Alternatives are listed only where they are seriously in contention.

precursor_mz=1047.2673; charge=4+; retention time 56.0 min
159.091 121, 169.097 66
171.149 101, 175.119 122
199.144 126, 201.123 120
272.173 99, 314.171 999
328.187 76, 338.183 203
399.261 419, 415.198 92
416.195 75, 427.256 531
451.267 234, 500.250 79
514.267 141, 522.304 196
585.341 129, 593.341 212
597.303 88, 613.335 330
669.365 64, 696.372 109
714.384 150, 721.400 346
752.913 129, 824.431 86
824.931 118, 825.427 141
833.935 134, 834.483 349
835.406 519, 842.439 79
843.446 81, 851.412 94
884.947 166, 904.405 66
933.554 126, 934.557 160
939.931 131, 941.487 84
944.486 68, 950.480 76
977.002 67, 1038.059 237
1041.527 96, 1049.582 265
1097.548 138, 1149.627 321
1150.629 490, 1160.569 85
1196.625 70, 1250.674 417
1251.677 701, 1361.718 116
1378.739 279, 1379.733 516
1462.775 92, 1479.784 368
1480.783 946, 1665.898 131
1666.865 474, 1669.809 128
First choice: ELSGIQDVRWTDEYDALLEALVPSASMVFVEANQHPR 90%
Mods: none
Molecular formula: C185H285N49O60S
Calculated mass: 4185.0477 Da
Precursor mass error: -1.8 ppm
Share of listed intensity explained: 14%
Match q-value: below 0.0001
Protein match: Xaa-Pro aminopeptidase (Amuc_1106, B2UR47)
Organism: Akkermansia muciniphila
Neutral mass: 4185.040 Da
Annotated peaks:
W immonium 159.091
y1 175.119
y2 272.173
y15^2 835.406
y7 851.412
y16^2 884.947
b15^2 904.405
b16^2 939.931
y17^2 941.487
y8 950.480
y18^2 977.002
y19^2 1041.527
y9 1097.548
y10 1196.625
y15 1669.809
Another precursor seems to contribute: VVDIWTQTTDVIQAALYR [z=2] - b2 199.144, b3 314.171, y2 338.183, b4 427.256, y3 451.267, y4 522.304, y5 593.341, b5 613.335, b6 714.384, y6 721.400, y7 834.483, b7 842.439, y8 933.554, y10 1149.627, y11 1250.674, y12 1378.739, y13 1479.784

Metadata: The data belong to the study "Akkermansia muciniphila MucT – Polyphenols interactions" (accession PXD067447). This one is from Akkermansia muciniphila ATCC BAA-835. The protease here was trypsin. Fragmentation by HCD; spectra measured on Orbitrap Exploris 480.